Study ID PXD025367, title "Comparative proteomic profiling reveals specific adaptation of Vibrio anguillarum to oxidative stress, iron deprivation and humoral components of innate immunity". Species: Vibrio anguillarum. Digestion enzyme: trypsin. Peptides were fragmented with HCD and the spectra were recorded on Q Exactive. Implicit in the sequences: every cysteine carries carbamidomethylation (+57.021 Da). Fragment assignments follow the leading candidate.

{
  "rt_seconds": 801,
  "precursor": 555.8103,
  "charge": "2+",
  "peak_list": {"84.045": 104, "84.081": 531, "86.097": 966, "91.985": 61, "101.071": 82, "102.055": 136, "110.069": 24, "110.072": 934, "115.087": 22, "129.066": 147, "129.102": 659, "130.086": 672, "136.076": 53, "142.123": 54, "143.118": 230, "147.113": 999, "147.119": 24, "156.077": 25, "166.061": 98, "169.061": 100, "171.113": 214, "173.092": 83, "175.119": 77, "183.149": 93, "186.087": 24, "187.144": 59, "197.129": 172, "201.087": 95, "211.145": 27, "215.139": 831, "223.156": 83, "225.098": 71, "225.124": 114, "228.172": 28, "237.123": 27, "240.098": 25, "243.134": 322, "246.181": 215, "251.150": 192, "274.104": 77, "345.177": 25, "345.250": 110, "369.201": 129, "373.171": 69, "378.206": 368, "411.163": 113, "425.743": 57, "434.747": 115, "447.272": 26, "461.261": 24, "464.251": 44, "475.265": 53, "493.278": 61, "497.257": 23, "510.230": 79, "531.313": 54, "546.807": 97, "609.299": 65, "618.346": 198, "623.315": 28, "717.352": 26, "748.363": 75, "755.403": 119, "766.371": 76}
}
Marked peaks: y1 = 147.113, y2 = 246.181, y3 = 345.250, y5 = 531.313, y6 = 618.346, y7 = 755.403, y7^2+ = 378.206, y8^2+ = 434.747, b2 = 243.134, b4 = 493.278, b7 = 766.371, y1-H2O = 129.102, y1-NH3 = 130.086, y2-H2O = 228.172, y7-H2O^2+ = 369.201, y8-H2O^2+ = 425.743, b2-H2O = 225.124, b4-H2O = 475.265, b7-H2O = 748.363, a1 = 102.055, a2 = 215.139, precursor-H2O^2+ = 546.807, internal IH-CO = 223.156, internal HS = 225.098, internal IH = 251.150, internal SAD = 274.104, internal SADV = 373.171, internal HSAD = 411.163, E-H2O immonium = 84.045, K-NH3 immonium = 84.081, L/I immonium = 86.097, H immonium = 110.072
Best hit: EIIHSADVVK
Conf.: 0.99
Also possible: none found
Calculated mass: 1109.6081 Da
Error: -1.8 ppm
Backbone bonds with an ion: 7 of 9
Neutral mass: 1109.606 Da